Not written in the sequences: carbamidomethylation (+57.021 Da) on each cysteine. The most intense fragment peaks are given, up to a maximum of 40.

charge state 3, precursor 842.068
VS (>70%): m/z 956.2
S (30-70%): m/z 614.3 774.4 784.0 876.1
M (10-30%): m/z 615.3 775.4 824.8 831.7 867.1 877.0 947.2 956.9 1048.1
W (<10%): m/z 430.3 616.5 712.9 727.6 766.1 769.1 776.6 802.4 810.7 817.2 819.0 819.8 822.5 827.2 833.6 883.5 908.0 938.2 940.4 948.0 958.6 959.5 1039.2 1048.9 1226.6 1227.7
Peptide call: HVPVIQCGDSSSADLIACPSPSAR
Confidence: 0.90
Modifications: only the fixed ones | Elemental formula: C104H170N32O37S2 | Matched intensity: 71% | Bond coverage: 5 of 23 | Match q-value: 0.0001 | From protein: Uncharacterized protein (A0A8W8JBM2) | Position in protein: 80-103 | Organism: Magallana gigas | Measured neutral mass: 2523.182 Da
Marked peaks: y4 = 430.3, y6 = 614.3, y6 13C = 615.3, b14^2 = 727.6, y7 = 774.4, y7 13C = 775.4, b15^2 = 784.0, b16-18^2 = 831.7, b17-18^2 = 867.1, b17^2 = 876.1, b18-18^2 = 947.2, b18^2 = 956.2, y9 = 958.6, y9 13C = 959.5, b20-18^2 = 1039.2, b20^2 = 1048.1

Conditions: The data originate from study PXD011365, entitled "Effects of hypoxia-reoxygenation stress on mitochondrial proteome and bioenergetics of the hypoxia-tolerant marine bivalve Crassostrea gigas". Source organism: Magallana gigas. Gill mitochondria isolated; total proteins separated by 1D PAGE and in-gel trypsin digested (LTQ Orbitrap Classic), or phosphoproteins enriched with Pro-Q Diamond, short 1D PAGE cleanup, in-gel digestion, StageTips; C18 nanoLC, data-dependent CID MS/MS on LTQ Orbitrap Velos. The sample: material: gill mitochondria; extract: phosphoprotein-enriched mitochondrial proteins. The digest was prepared with trypsin. The fragment scans are low resolution (about ±0.5 m/z).